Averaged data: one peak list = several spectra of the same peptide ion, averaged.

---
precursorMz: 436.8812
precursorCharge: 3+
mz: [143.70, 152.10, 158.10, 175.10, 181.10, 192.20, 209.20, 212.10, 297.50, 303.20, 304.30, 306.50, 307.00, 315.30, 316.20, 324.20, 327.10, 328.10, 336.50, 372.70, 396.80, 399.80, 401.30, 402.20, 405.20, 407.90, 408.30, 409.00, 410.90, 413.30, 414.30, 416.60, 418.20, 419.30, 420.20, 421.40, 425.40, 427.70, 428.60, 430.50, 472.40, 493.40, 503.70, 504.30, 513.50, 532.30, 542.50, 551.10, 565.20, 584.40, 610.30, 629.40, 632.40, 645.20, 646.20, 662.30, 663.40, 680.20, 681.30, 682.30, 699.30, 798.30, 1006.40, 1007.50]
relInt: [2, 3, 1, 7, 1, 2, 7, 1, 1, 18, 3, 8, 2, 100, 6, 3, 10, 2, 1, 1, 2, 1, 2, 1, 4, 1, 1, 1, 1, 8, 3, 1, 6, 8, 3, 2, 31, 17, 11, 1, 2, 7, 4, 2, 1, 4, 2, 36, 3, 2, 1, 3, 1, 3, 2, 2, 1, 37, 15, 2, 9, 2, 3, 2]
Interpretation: AHDLQDPNDKR
Estimated probability: 99%
Other candidates: none close
Modifications: none | Monoisotopic mass: 1307.6218 Da | Share of listed intensity explained: 66% | Cleavages seen: 8 of 10 | Source protein: Upstream activation factor subunit spp27 (spp27, O74503) | Residues: 151-161 | Organism: Schizosaccharomyces pombe | Order not shown by the fragments: A1-H2, L4-Q5
Peak identities:
- y2++, 152.10
- y1, 175.10
- b2, 209.20
- y2, 303.20
- y5-H2O++ or y5-NH3++, 306.50
- y5++, 315.30
- b3, 324.20
- y3, 418.20
- y7-H2O++, 427.70
- y8++, 493.40
- b9++, 503.70
- y4, 532.30
- y9++, 551.10
- b5, 565.20
- y5, 629.40
- b6-H2O, 662.30
- b6-H2O iso1, 663.40
- b6, 680.20
- b6 iso1, 681.30
- b9, 1006.40
- b9 iso1, 1007.50

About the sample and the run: The sample derives from Schizosaccharomyces pombe. The spectra were recorded with CID fragmentation. Low-resolution MS/MS; allow 0.5 m/z on fragment masses.